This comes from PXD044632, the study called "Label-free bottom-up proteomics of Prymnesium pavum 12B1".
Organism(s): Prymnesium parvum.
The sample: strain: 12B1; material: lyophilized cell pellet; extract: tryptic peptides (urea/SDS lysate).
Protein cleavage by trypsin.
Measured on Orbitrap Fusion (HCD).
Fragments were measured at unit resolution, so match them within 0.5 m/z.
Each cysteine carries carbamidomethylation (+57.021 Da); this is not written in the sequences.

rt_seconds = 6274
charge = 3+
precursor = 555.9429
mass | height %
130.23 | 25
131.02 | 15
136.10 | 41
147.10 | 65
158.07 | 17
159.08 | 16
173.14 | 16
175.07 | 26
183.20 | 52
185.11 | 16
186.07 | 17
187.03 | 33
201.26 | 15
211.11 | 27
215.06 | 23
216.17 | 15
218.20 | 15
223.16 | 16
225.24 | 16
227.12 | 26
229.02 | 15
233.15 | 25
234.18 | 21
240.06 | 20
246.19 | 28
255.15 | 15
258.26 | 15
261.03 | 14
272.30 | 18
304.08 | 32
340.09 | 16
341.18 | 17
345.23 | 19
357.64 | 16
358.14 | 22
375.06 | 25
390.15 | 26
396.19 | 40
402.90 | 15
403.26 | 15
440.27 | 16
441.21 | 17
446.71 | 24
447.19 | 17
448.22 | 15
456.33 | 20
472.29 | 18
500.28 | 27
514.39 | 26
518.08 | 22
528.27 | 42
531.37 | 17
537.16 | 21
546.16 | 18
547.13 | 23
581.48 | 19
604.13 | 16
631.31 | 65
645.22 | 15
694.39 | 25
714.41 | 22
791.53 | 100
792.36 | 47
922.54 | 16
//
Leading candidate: MGDVIDIMPYEGVVK - very high
Modified residues: none; Monoisotopic mass: 1664.8154 Da; Explained intensity: 34%; Precursor neutral mass: 1664.807 Da; Order not fixed by the main ion series: M1-D3, I5-D6, E11-G12
Assignments: y7 at 791.53, y1 at 147.10, b6 at 631.31, y7 M+1 at 792.36, imm(Y) at 136.10, y7 2+ at 396.19, b3 at 304.08, y2 at 246.19, y6 at 694.39, y3 at 345.23, y5 at 531.37, y3 2+ at 173.14, y8 at 922.54, b4 at 403.26